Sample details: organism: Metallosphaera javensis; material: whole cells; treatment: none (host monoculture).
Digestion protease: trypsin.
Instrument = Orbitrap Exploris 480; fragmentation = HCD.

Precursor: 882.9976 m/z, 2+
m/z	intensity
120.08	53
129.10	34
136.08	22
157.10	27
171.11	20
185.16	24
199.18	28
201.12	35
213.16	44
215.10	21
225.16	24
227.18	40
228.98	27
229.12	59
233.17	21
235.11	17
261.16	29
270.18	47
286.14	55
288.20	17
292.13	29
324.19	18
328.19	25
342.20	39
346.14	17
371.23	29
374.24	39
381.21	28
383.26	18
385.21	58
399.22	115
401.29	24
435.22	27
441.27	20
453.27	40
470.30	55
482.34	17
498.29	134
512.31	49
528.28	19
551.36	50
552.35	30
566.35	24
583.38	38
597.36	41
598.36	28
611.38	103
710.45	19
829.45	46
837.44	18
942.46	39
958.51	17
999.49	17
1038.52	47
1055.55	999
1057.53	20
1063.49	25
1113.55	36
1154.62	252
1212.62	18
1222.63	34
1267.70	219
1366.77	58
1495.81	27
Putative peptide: LGVEVLVPENGQEIRL
Match confidence: 99%
Close rivals: -
Modified residues: none; Formula: C78H133N21O25; Theoretical neutral mass: 1763.9781 Da; Intensity explained: 74%; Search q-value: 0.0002; Order not fixed by the main ion series: L1-G2, P8-E9, N10-E13, R15-L16
Ions assigned:
ion	m/z
int GV-CO	129.10
int GV	157.10
b(2)	171.11
int VL-CO	185.16
int VE-CO	201.12
int VL	213.16
int VE	229.12
b(3)	270.18
int GVE	286.14
y(2)	288.20
int VEV	328.19
int EVL	342.20
a(4)	371.23
b(4)-H2O	381.21
int GVEV	385.21
b(4)	399.22
y(3)	401.29
int VEVL	441.27
a(5)	470.30
b(5)	498.29
y(9)^2+	528.28
a(6)	583.38
b(6)	611.38
b(7)	710.45
y(7)	829.45
y(9)-NH3	1038.52
y(9)	1055.55
y(10)	1154.62
y(11)	1267.70
y(12)	1366.77
y(13)	1495.81